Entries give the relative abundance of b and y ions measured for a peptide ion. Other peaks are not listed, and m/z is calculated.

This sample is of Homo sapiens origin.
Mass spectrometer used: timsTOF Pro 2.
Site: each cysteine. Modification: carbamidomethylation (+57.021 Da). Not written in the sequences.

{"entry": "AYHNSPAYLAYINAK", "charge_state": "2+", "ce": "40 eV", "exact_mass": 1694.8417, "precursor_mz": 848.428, "mz": [218.150, 332.193, 372.167, 445.277, 486.210, 573.242, 608.340, 670.294, 679.377, 792.461, 904.395, 955.525, 1017.479, 1026.562, 1088.516, 1123.615, 1210.647, 1251.579, 1324.690], "intensity": [75, 69, 90, 60, 77, 76, 74, 39, 33, 51, 56, 87, 57, 10, 73, 100, 33, 21, 71], "label": ["y2", "y3", "b3", "y4", "b4", "b5", "y5", "b6", "y6", "y7", "b8", "y8", "b9", "y9", "b10", "y10", "y11", "b11", "y12"]}

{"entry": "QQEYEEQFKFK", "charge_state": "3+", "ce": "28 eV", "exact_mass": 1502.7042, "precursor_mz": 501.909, "mz": [257.124, 294.181, 386.167, 422.276, 478.248, 549.230, 559.779, 569.345, 624.301, 678.273, 688.330, 697.403, 807.316, 826.446, 935.374, 955.488, 1118.552], "intensity": [46, 66, 75, 46, 80, 34, 88, 100, 86, 52, 61, 55, 73, 54, 38, 32, 23], "label": ["b2", "y2", "b3", "y3", "y7²⁺", "b4", "y8²⁺", "y4", "y9²⁺", "b5", "y10²⁺", "y5", "b6", "y6", "b7", "y7", "y8"]}

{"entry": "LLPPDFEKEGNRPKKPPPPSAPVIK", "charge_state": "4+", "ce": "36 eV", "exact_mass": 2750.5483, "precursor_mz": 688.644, "mz": [404.750, 456.318, 501.803, 711.440, 808.493, 842.007, 905.545, 1035.097, 1126.578], "intensity": [97, 66, 18, 97, 91, 72, 51, 89, 100], "label": ["y8²⁺", "y4", "y10²⁺", "y7", "y8", "y16²⁺", "y9", "y19²⁺", "b10"]}